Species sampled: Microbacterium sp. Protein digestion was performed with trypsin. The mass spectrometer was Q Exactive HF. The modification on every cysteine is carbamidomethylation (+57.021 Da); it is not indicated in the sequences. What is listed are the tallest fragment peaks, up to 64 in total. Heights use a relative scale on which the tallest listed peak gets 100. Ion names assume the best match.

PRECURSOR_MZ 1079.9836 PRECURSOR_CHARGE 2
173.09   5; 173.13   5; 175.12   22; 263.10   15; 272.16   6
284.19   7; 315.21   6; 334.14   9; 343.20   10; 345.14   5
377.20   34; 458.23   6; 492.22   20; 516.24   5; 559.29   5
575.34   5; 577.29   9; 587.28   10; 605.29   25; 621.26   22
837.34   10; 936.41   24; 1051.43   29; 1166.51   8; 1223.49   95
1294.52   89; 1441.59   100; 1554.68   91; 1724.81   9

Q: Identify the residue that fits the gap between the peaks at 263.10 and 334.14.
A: Between the peaks lies a gap of 71.04, matching alanine (A), for which the residue mass is 71.04.

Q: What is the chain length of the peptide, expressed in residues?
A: The peptide has 20 residues.

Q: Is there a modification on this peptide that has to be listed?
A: No modifications to list.

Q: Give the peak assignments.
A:
175.12 y1 +R
377.20 y3 +AM
621.26 y5 +ED
837.34 y7 +TD
936.41 y8 +V
1051.43 y9 +D
1223.49 y11 +GD
1294.52 y12 +A
1441.59 y13 +F
1554.68 y14 +L
263.10 b2 +FD
334.14 b3 +A
605.29 b6 +TGI
587.28 b6-H2O
173.09 int(AT)
272.16 int(TGI)
343.20 int(ATGI)
345.14 int(DATG)

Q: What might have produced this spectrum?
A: FDATGILFAGDDVTDEDAMR (confident)